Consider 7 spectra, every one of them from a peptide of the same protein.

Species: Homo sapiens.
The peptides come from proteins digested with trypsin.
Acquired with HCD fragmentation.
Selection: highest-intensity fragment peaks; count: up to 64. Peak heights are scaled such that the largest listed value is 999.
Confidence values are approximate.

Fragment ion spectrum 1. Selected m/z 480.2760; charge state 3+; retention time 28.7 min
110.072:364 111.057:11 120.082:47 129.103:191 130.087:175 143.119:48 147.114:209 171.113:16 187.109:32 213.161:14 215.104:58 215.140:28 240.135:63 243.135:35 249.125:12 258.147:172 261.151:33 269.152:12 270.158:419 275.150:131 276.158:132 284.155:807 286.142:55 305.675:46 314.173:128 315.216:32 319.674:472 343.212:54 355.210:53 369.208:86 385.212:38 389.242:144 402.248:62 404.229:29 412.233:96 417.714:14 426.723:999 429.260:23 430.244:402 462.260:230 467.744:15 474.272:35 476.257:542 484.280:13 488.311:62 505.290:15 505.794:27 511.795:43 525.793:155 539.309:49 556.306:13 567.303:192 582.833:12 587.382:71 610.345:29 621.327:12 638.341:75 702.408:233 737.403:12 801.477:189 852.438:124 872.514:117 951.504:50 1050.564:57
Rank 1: RSVSHAVDVVLEK, 99%
Peak annotations:
147.11 y1
276.16 y2
389.24 y3
488.31 y4
587.38 y5
702.41 y6
801.48 y7
872.51 y8
505.29 y9^2
343.21 b3
430.24 b4
567.30 b5
284.16 b5^2
638.34 b6
319.67 b6^2
369.21 b7^2
852.44 b8
426.72 b8^2
951.50 b9
476.26 b9^2
525.79 b10^2
129.10 y1-18
130.09 y1-17
258.15 y2-18
412.23 b4-18
275.15 b5-18^2
417.71 b8-18^2
467.74 b9-17^2
315.22 a3
402.25 a4
539.31 a5
610.35 a6
474.27 p-18^3
143.12 int AV-28
171.11 int AV
187.11 int SV
213.16 int VL
215.10 int VD
215.14 int LE-28
243.14 int LE
286.14 int AVD
314.17 int VDV
385.21 int AVDV
110.07 imm. H

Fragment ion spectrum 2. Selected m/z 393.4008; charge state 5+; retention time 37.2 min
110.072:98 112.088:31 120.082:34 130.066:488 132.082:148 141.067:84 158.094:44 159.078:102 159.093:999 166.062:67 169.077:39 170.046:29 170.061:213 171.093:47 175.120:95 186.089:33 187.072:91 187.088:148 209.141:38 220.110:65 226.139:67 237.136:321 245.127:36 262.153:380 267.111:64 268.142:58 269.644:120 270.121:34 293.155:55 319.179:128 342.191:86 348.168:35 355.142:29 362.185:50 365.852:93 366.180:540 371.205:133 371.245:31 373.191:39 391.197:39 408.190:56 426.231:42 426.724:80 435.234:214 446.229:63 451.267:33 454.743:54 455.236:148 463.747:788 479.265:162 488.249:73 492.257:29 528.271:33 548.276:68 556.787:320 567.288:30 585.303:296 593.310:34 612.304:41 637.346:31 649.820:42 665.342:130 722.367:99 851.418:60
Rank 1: VHELWGEWGQRPPESR, 99%
Peak annotations:
175.12 y1
262.15 y2
391.20 y3
488.25 y4
585.30 y5
293.16 y5^2
371.21 y6^2
435.23 y7^2
463.75 y8^2
556.79 y9^2
649.82 y11^2
237.14 b2
366.18 b3
479.27 b4
665.34 b5
722.37 b6
851.42 b7
158.09 y1-17
245.13 y2-17
567.29 y5-18
426.23 y7-18^2
426.72 y7-17^2
454.74 y8-18^2
455.24 y8-17^2
548.28 y9-17^2
612.30 y10-18^2
348.17 b3-18
209.14 a2
451.27 a4
637.35 a5
159.08 int GE-28
186.09 int GQ
187.07 int GE
267.11 int HE
342.19 int GQR
528.27 int WGQR
110.07 imm. H
112.09 imm. R-17
159.09 imm. W

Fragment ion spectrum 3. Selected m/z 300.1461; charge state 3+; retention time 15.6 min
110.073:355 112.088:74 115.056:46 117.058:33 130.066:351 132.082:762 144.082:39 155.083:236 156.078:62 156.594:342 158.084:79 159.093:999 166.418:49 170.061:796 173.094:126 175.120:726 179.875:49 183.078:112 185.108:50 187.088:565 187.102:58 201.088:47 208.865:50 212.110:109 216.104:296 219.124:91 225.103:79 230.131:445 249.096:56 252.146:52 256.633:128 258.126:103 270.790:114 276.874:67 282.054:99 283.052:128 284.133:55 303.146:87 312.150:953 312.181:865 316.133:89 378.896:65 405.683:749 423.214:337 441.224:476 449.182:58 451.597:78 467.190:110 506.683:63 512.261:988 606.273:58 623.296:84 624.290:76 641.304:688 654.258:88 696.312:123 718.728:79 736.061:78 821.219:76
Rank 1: AWEAEHR, 99%
Peak annotations:
175.12 y1
312.18 y2
156.59 y2^2
441.22 y3
512.26 y4
256.63 y4^2
641.30 y5
258.13 b2
423.21 y3-18
212.11 y3-18^2
623.30 y5-18
312.15 y5-18^2
405.68 y6-17^2
230.13 a2
173.09 int EA-28
183.08 int EA-18
201.09 int EA
316.13 int WE
467.19 int EAEH
110.07 imm. H
112.09 imm. R-17
159.09 imm. W

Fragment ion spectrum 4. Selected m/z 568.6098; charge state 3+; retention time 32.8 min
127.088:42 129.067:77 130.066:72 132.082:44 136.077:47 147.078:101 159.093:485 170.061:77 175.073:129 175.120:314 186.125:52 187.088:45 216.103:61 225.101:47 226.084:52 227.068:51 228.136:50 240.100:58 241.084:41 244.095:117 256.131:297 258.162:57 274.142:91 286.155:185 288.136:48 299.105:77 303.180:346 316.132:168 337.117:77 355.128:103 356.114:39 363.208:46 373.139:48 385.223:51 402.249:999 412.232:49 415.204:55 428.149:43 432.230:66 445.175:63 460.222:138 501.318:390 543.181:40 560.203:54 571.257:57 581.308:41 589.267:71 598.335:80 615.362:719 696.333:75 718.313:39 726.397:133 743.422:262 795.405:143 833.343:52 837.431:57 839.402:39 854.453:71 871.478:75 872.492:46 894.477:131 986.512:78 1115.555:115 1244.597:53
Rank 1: SSVWEQ[+0.9840]DQQNVVQR, 99%
Peak annotations:
175.12 y1
303.18 y2
402.25 y3
501.32 y4
615.36 y5
743.42 y6
871.48 y7
986.51 y8
1115.56 y9
1244.60 y10
175.07 b2
274.14 b3
460.22 b4
589.27 b5
718.31 b6
833.34 b7
286.16 y2-17
385.22 y3-17
598.34 y5-17
726.40 y6-17
854.45 y7-17
256.13 b3-18
571.26 b5-18
147.08 a2
432.23 a4
228.14 int VQ
244.10 int DQ
288.14 int WE-28
316.13 int WE
373.14 int Q[+0.9840]DQ
415.20 int VWE
445.18 int WEQ[+0.9840]
560.20 int WEQ[+0.9840]D
159.09 imm. W

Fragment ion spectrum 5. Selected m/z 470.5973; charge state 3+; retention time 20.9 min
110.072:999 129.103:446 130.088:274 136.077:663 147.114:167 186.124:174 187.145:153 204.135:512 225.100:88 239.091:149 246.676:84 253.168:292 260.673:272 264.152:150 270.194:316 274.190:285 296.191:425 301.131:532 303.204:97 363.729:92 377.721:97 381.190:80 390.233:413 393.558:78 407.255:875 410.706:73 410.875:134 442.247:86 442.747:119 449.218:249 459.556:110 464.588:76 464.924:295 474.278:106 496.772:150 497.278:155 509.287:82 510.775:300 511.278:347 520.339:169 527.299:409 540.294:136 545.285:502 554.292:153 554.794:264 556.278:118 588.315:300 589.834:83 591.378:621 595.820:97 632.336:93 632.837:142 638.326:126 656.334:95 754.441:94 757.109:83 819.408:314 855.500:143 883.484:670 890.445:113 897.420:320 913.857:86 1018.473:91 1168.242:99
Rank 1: IRHLAYEHSVGK, 99%
Peak annotations:
147.11 y1
204.14 y2
303.20 y3
390.23 y4
527.30 y5
264.15 y5^2
656.33 y6
819.41 y7
890.45 y8
270.19 b2
407.26 b3
520.34 b4
260.67 b4^2
591.38 b5
296.19 b5^2
754.44 b6
377.72 b6^2
883.48 b7
442.25 b7^2
510.78 b8^2
554.29 b9^2
632.34 b11^2
129.10 y1-18
130.09 y1-17
186.12 y2-18
509.29 y5-18
638.33 y6-18
253.17 b2-17
545.29 b9-18^2
464.59 p-18^3
464.92 p-17^3
225.10 int HS
381.19 int HSVG
110.07 imm. H
136.08 imm. Y
511.28 b8^2+i
632.84 b11^2+i

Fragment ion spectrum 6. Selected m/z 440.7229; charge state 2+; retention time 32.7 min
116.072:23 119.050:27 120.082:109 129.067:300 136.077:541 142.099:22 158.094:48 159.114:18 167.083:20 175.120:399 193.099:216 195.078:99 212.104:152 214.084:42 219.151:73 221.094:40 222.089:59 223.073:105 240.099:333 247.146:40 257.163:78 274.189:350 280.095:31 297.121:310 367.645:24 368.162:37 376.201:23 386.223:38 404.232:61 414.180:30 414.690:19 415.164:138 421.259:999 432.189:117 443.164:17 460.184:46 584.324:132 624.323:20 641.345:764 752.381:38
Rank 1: [-17.0265]-QQGYFVR, 99%
Peak annotations:
175.12 y1
274.19 y2
421.26 y3
584.32 y4
641.35 y5
240.10 b2
297.12 b3
460.18 b4
158.09 y1-17
257.16 y2-17
404.23 y3-17
624.32 y5-17
752.38 y6-17
222.09 b2-18
223.07 b2-17
280.10 b3-17
443.16 b4-17
212.10 a2
432.19 a4
193.10 int GY-28
219.15 int FV-28
221.09 int GY
247.15 int FV
368.16 int GYF
120.08 imm. F
136.08 imm. Y

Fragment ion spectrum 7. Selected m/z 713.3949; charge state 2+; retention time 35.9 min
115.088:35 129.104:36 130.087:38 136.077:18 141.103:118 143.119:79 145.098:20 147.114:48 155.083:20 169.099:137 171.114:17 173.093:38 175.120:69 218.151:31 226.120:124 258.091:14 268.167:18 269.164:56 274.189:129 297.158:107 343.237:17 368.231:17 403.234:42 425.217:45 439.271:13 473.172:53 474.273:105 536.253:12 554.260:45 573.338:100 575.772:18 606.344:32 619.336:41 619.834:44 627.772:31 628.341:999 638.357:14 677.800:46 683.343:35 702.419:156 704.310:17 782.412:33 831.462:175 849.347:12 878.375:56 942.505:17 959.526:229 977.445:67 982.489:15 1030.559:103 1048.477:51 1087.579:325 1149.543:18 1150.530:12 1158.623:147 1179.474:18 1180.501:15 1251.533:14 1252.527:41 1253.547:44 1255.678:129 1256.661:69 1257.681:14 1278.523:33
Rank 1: GLPAGAQ[+0.9840]EKVAEVR, 99%
Peak annotations:
175.12 y1
274.19 y2
403.23 y3
474.27 y4
573.34 y5
959.53 y8
1030.56 y9
1087.58 y10
1158.62 y11
1255.68 y12
628.34 y12^2
171.11 b2
268.17 b3
942.51 y8-17
619.34 y12-18^2
619.83 y12-17^2
143.12 a2
141.10 int PA-28
169.10 int PA
226.12 int PAG
297.16 int PAGA

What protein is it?
Perilipin-5 (PLIN5, Q00G26).

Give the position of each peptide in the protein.
SSVWEQDQQNVVQR (12-25), RSVSHAVDVVLEK (145-157), QQGYFVR (194-200), IRHLAYEHSVGK (208-219), VHELWGEWGQRPPESR (259-274), GLPAGAQEKVAEVR (307-320), AWEAEHR (418-424).

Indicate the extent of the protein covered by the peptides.
83 out of 463 residues (18%).